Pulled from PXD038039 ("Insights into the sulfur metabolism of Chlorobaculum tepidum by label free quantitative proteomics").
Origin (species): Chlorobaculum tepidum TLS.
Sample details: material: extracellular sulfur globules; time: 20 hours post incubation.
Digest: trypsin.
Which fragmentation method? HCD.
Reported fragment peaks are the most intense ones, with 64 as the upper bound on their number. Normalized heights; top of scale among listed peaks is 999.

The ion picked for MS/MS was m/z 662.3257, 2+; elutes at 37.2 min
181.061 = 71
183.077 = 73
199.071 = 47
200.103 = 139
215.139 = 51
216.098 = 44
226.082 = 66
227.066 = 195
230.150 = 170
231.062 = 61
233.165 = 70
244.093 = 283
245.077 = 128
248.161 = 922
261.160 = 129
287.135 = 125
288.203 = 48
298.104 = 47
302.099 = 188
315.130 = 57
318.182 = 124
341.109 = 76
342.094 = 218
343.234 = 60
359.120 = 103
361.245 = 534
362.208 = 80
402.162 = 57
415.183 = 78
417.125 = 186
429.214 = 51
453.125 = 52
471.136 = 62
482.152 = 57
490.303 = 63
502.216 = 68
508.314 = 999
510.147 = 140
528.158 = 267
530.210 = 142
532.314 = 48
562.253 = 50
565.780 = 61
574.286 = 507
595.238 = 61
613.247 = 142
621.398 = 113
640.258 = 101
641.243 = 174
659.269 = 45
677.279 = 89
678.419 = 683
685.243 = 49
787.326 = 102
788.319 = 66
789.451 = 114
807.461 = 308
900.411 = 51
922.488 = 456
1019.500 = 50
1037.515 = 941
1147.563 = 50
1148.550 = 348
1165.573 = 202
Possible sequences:
* SAQDDEGIFLTK | 99%
Calculated mass: 1322.6354 Da
Intensity explained: 78%
Bond coverage: 9 of 11
Protein match: Heterodisulfide reductase, subunit A/hydrogenase, delta subunit, putative (CT0867, Q8KE25)
Species: Chlorobaculum tepidum
Observed mass: 1322.637 Da
Identified fragments: y2 (248.161); y3 (361.245); y4 (508.314); y5 (621.398); y6 (678.419); y7 (807.461); y8 (922.488); y9 (1037.515); y10 (1165.573); b3 (287.135); b4 (402.162); y2-H2O (230.150); y3-H2O (343.234); y4-H2O (490.303); y7-H2O (789.451); y9-H2O (1019.500); y10-H2O (1147.563); y10-NH3 (1148.550); y10-H2O++ (574.286); b7-H2O (685.243); int(AQ) (200.103); int(LT) (215.139); int(QD-CO) (216.098); int(DE-H2O) (227.066); int(DD) (231.062); int(IF-CO) (233.165); int(QD) (244.093); int(DE) (245.077); int(IF) (261.160); int(DEG) (302.099); int(AQD) (315.130); int(GIF) (318.182); int(QDD) (359.120); int(FLT) (362.208); int(DEGI) (415.183); int(DDEG) (417.125)